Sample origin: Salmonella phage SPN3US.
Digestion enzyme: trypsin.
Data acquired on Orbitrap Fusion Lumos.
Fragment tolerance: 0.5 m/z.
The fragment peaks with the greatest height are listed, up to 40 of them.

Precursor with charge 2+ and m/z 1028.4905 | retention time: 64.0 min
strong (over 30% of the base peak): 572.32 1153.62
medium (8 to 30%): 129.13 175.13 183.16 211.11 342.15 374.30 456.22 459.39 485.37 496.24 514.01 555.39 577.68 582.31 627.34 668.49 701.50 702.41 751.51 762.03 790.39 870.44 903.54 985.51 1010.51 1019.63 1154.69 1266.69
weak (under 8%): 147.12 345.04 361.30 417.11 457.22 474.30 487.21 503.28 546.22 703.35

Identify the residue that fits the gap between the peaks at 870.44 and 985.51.
Measured gap 115.07 versus residue mass 115.03: a match to aspartate (D).

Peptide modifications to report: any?
No reportable modification.

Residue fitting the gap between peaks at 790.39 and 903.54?
Taking the difference yields 113.15, in agreement with leucine or isoleucine (L/I), residue mass 113.08.

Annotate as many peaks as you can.
175.13 is y1, 572.32 is y4, 870.44 is y7, 985.51 is y8, 1153.62 is y10, 1266.69 is y11, 417.11 is b4, 627.34 is b6, 790.39 is b7, 903.54 is b8, 555.39 is y4-NH3, 496.24 is b5-H2O, 1019.63 is parent-H2O²⁺, 1154.69 is y10 13C

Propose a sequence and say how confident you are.
GDDEPIYLPADAQVPYHR, 0.99